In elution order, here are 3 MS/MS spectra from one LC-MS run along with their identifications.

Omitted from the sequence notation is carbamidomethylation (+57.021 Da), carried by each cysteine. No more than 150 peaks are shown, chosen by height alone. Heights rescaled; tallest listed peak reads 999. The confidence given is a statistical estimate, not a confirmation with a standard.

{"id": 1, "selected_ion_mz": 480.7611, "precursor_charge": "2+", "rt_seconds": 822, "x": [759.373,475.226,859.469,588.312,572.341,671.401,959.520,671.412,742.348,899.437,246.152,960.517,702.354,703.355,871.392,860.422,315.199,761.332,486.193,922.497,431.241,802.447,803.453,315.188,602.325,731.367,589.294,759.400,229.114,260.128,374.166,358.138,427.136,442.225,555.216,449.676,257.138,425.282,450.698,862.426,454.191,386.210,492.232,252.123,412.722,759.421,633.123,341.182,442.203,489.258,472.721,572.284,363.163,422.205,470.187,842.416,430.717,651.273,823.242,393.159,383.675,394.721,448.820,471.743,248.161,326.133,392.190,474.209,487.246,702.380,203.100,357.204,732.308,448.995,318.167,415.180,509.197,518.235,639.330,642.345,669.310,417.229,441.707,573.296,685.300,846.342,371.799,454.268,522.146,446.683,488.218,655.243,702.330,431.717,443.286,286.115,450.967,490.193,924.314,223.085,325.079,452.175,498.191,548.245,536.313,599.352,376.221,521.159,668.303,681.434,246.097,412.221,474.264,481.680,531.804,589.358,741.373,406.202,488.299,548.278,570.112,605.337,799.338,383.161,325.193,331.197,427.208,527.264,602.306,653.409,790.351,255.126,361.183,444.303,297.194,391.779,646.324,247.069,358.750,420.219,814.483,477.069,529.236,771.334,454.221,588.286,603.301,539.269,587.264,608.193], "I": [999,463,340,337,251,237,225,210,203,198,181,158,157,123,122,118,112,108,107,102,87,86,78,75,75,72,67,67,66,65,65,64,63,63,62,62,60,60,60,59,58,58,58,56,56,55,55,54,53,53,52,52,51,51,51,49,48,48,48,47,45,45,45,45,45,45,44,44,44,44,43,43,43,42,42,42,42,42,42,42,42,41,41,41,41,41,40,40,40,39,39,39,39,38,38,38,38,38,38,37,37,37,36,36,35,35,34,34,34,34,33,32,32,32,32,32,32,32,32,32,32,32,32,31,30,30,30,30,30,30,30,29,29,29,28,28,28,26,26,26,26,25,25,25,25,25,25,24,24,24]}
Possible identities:
1. TGMVEKPAK | 0.85
Modifications: none
Elemental formula: C41H73N11O13S
Explained intensity: 13%
Cleavages seen: 6 of 8
Interpreted peaks: y8+ = 859.469, y5+ = 572.341, y6+ = 671.412, precursor+ = 960.517, y3+ = 315.199, y7+ = 802.447, y7+ M+1 = 803.453, b5+ = 518.235, y6-H2O+ = 653.409, y3-H2O+ = 297.194, b6+ = 646.324

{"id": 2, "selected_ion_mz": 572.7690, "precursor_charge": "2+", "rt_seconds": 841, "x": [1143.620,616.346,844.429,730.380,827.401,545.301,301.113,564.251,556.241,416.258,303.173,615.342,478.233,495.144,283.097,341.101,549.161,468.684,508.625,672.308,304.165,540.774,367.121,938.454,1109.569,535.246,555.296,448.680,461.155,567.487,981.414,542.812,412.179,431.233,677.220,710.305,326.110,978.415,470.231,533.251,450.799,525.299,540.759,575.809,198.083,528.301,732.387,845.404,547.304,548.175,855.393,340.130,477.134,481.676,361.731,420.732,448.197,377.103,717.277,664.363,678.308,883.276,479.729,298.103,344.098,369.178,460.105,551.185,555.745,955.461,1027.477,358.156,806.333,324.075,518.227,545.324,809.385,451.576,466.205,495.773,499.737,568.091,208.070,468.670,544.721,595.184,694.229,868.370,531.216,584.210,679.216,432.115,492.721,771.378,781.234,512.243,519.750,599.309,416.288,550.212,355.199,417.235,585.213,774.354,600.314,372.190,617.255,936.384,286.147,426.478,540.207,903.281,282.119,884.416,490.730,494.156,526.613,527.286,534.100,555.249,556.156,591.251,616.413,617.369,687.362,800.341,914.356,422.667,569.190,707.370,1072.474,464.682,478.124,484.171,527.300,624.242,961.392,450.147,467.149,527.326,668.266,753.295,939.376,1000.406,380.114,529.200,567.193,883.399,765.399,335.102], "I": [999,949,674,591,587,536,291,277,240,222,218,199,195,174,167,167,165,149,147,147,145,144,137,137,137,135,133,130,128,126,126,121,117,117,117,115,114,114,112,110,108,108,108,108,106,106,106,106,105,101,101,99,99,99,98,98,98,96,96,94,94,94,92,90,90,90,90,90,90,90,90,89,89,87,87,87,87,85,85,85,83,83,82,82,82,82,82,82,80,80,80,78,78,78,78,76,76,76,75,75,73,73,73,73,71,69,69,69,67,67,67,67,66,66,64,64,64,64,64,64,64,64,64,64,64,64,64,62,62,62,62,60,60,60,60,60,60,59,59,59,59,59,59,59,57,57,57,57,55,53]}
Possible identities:
1. GDQNNAQ[Deamidated]LQR | 0.95
Modifications: deamidation on Q7
Elemental formula: C44H73N17O19
Explained intensity: 28%
Cleavages seen: 6 of 9
Interpreted peaks: y5+ = 616.346, y7+ = 844.429, y6+ = 730.380, y7-NH3+ = 827.401, y4+ = 545.301, b3+ = 301.113, precursor-NH3++ = 564.251, y3+ = 416.258, y2+ = 303.173, y8-NH3++ = 478.233, b3-H2O+ = 283.097, y9-H2O++ = 535.246, y8-NH3+ = 955.461, y5-NH3+ = 599.309, y2-NH3+ = 286.147, b5+ = 529.200

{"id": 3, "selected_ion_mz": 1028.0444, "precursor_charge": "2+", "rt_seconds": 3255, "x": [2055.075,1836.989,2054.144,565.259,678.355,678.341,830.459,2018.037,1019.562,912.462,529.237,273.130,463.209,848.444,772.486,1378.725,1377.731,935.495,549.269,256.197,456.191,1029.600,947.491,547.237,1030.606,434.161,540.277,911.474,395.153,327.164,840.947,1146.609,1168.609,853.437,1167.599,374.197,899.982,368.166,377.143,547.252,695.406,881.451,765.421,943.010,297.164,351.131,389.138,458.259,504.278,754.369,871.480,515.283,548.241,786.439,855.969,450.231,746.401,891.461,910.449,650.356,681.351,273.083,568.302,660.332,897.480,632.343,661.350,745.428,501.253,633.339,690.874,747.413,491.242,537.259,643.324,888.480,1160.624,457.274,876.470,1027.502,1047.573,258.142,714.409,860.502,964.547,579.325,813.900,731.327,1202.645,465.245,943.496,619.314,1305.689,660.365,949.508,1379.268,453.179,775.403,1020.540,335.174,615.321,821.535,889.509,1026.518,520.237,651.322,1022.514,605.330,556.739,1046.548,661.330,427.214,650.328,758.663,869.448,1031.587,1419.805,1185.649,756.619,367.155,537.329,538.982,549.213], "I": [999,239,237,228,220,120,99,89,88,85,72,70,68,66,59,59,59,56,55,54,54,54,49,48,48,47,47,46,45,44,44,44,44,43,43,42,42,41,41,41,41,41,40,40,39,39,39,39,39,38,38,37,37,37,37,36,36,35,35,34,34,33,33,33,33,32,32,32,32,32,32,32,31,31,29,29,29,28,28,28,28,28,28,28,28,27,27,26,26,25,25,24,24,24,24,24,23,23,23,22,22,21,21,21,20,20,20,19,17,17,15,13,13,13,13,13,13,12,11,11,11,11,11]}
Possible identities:
1. GLSSGYLPISAVGVADHIVAE | 0.99
Modifications: none
Elemental formula: C92H147N23O30
Explained intensity: 36%
Cleavages seen: 13 of 20
Interpreted peaks: precursor+ = 2055.075, b19+ = 1836.989, b6+ = 565.259, b7+ = 678.341, y14+ M+1 = 1378.725, y14+ = 1377.731, b4-H2O+ = 327.164, y12+ M+1 = 1168.609, y8+ = 853.437, y12+ = 1167.599, b6-H2O+ = 547.252, y7+ = 754.369, y17++ = 855.969, y9+ = 910.449, y5+ = 568.302, b7-H2O+ = 660.332, b9+ = 888.480, b3+ = 258.142, b13+ = 1202.645, b8+ = 775.403, b11+ = 1046.548, b7-H2O+ M+1 = 661.330, b18++ = 869.448

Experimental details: In terms of species, the sample is from Caulobacter vibrioides NA1000. Periplasmic/OM extraction with Zwittergent, FASP digestion with trypsin or trypsin/Glu-C, nanoElute C18 column, timsTOF Pro PASEF, Mascot search. Experimental condition: strain: NA1000; medium: PYE. Digest: trypsin. Spectra were acquired on timsTOF Pro.